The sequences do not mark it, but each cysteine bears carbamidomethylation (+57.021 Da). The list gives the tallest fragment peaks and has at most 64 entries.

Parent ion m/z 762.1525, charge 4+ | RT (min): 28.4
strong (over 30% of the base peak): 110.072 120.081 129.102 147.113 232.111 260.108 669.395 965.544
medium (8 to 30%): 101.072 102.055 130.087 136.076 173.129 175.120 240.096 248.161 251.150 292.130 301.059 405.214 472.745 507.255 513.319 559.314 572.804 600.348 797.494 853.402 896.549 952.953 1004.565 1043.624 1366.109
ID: CVIHPLHSSLSSEEQQAVFVKPPAGVTK - 90%
Modifications: only the fixed ones | Error: +1.8 ppm | Bond coverage: 9 of 27 | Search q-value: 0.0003 | Source protein: Putative ATP-dependent RNA helicase DHX57 (DHX57, Q6P158) | Location: 881-908 | Residues the ladder does not order: C1-V2, I3-S8, S9-L10, S11-V18, P22-V26
Peak annotations:
mz,ion
101.072,Imm-Q
102.055,Imm-E
110.072,Imm-H
120.081,Imm-F
129.102,y1-H2O
130.087,y1-NH3
147.113,y1
232.111,a2
248.161,y2
251.150,int(IH)
260.108,b2
472.745,b8++
507.255,b9-H2O++
513.319,y10-H2O++
572.804,b10++
669.395,y7
797.494,y8
896.549,y9
1043.624,y10

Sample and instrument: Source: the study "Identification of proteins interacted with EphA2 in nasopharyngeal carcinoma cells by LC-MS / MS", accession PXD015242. Sample species: Homo sapiens. Sample conditions: strain: 5-8F nasopharyngeal carcinoma cell line; material: cell lysate; health: nasopharyngeal carcinoma; extract: anti-EphA2 co-immunoprecipitate, SDS-PAGE in-gel tryptic digest. Proteolytic enzyme: trypsin. Precursors were fragmented using HCD; instrument: Q Exactive.